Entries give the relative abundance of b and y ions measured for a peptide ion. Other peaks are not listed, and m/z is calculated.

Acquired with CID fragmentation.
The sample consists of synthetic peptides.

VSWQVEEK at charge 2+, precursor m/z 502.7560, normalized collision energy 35
• peak_mz=147.113 I=4 label=y1
• peak_mz=187.108 I=23 label=b2
• peak_mz=276.155 I=26 label=y2
• peak_mz=316.666 I=5 label=y5++
• peak_mz=373.187 I=11 label=b3
• peak_mz=405.198 I=16 label=y3
• peak_mz=409.706 I=91 label=y6++
• peak_mz=453.222 I=21 label=y7++
• peak_mz=600.314 I=10 label=b5
• peak_mz=632.325 I=36 label=y5
• peak_mz=729.357 I=21 label=b6
• peak_mz=818.404 I=100 label=y6
• peak_mz=858.399 I=8 label=b7
• peak_mz=905.436 I=33 label=y7

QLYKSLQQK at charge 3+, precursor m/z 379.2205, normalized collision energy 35
• peak_mz=147.113 I=5 label=y1
• peak_mz=242.150 I=3 label=b2
• peak_mz=258.661 I=5 label=y4++
• peak_mz=267.158 I=2 label=b4++
• peak_mz=275.171 I=5 label=y2
• peak_mz=302.177 I=15 label=y5++
• peak_mz=366.224 I=12 label=y6++
• peak_mz=367.216 I=100 label=b6++
• peak_mz=403.230 I=26 label=y3
• peak_mz=447.756 I=30 label=y7++
• peak_mz=495.274 I=39 label=b8++
• peak_mz=504.298 I=6 label=y8++
• peak_mz=516.314 I=15 label=y4
• peak_mz=603.346 I=18 label=y5

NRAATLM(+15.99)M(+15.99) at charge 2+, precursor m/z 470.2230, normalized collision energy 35
• peak_mz=166.053 I=34 label=y1
• peak_mz=271.151 I=27 label=b2
• peak_mz=313.089 I=79 label=y2
• peak_mz=314.182 I=8 label=b6++
• peak_mz=342.188 I=9 label=b3
• peak_mz=387.700 I=8 label=b7++
• peak_mz=413.226 I=100 label=b4
• peak_mz=426.173 I=37 label=y3
• peak_mz=514.273 I=39 label=b5
• peak_mz=527.220 I=84 label=y4
• peak_mz=598.258 I=7 label=y5
• peak_mz=627.357 I=81 label=b6
• peak_mz=669.295 I=31 label=y6
• peak_mz=774.393 I=85 label=b7

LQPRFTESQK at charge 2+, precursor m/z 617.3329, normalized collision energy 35
• peak_mz=242.150 I=20 label=b2
• peak_mz=275.171 I=3 label=y2
• peak_mz=362.203 I=31 label=y3
• peak_mz=372.214 I=6 label=b6++
• peak_mz=480.251 I=3 label=b8++
• peak_mz=491.246 I=4 label=y4
• peak_mz=495.304 I=7 label=b4
• peak_mz=496.762 I=94 label=y8++
• peak_mz=544.280 I=4 label=b9++
• peak_mz=560.791 I=13 label=y9++
• peak_mz=592.294 I=7 label=y5
• peak_mz=642.372 I=3 label=b5
• peak_mz=739.362 I=8 label=y6
• peak_mz=743.420 I=8 label=b6
• peak_mz=872.462 I=65 label=b7
• peak_mz=895.463 I=3 label=y7
• peak_mz=959.495 I=20 label=b8
• peak_mz=992.516 I=100 label=y8
• peak_mz=1087.553 I=41 label=b9

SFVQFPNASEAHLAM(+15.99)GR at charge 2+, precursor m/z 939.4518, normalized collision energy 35
• peak_mz=334.176 I=4 label=b3
• peak_mz=379.176 I=2 label=y3
• peak_mz=450.213 I=5 label=y4
• peak_mz=462.235 I=3 label=b4
• peak_mz=563.297 I=10 label=y5
• peak_mz=609.303 I=13 label=b5
• peak_mz=635.304 I=14 label=y12++
• peak_mz=700.356 I=11 label=y6
• peak_mz=708.838 I=16 label=y13++
• peak_mz=771.393 I=12 label=y7
• peak_mz=772.867 I=8 label=y14++
• peak_mz=820.399 I=1 label=b7
• peak_mz=822.402 I=15 label=y15++
• peak_mz=823.885 I=2 label=b15++
• peak_mz=852.396 I=2 label=b16++
• peak_mz=891.436 I=4 label=b8
• peak_mz=895.936 I=4 label=y16++
• peak_mz=900.436 I=7 label=y8
• peak_mz=978.468 I=1 label=b9
• peak_mz=987.468 I=13 label=y9
• peak_mz=1058.505 I=6 label=y10
• peak_mz=1107.510 I=2 label=b10
• peak_mz=1172.548 I=6 label=y11
• peak_mz=1178.548 I=3 label=b11
• peak_mz=1269.600 I=100 label=y12
• peak_mz=1315.607 I=8 label=b12
• peak_mz=1416.669 I=16 label=y13
• peak_mz=1428.691 I=11 label=b13
• peak_mz=1499.728 I=5 label=b14
• peak_mz=1544.727 I=4 label=y14
• peak_mz=1646.763 I=3 label=b15
• peak_mz=1703.785 I=1 label=b16

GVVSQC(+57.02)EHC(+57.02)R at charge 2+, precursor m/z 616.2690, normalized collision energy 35
• peak_mz=175.119 I=3 label=y1
• peak_mz=256.166 I=6 label=b3
• peak_mz=335.150 I=28 label=y2
• peak_mz=343.198 I=4 label=b4
• peak_mz=445.174 I=5 label=y6++
• peak_mz=471.256 I=4 label=b5
• peak_mz=472.209 I=29 label=y3
• peak_mz=488.690 I=89 label=y7++
• peak_mz=529.213 I=14 label=b9++
• peak_mz=538.224 I=100 label=y8++
• peak_mz=601.251 I=20 label=y4
• peak_mz=631.287 I=2 label=b6
• peak_mz=760.329 I=4 label=b7
• peak_mz=761.282 I=45 label=y5
• peak_mz=889.340 I=18 label=y6
• peak_mz=897.388 I=20 label=b8
• peak_mz=976.372 I=56 label=y7
• peak_mz=1057.419 I=11 label=b9
• peak_mz=1075.441 I=11 label=y8